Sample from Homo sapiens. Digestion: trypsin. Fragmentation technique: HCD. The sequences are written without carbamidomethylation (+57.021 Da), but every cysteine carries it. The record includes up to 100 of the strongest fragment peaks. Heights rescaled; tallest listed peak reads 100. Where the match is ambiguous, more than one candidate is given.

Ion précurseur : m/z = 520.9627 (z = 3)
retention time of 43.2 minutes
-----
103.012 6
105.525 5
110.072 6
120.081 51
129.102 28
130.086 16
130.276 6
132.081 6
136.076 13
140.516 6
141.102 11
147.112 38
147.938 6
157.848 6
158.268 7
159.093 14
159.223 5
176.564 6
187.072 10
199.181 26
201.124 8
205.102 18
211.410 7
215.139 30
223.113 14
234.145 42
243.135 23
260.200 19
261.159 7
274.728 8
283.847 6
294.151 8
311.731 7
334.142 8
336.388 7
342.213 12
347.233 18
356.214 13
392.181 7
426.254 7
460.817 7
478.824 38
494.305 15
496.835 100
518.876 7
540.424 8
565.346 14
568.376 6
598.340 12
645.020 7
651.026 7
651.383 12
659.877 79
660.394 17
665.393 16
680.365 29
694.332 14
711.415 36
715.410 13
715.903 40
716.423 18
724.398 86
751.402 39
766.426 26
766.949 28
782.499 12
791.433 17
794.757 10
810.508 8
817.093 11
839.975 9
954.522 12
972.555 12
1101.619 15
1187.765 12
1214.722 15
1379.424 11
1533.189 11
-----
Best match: LEIRAQVADAFLSK (near certain, 99%)
Molecular formula: C70H117N19O21
Explained intensity: 41%
Bonds covered: 10 of 13
Protein: Conserved oligomeric Golgi complex subunit 6 (COG6, Q9Y2V7)
Organism: Homo sapiens
Order not shown by the fragments: R4-Q6, D9-A10
Assignments: 120.081 is imm. F, 129.102 is y(1)-H2O, 130.086 is y(1)-NH3, 147.112 is y(1), 215.139 is a(2), 234.145 is y(2), 243.135 is b(2), 334.142 is internal DAF, 347.233 is y(3), 356.214 is b(3), 494.305 is y(4), 565.346 is b(5)-H2O, 659.877 is y(12) 2+, 680.365 is y(6), 711.415 is b(6), 724.398 is y(13) 2+, 751.402 is y(7)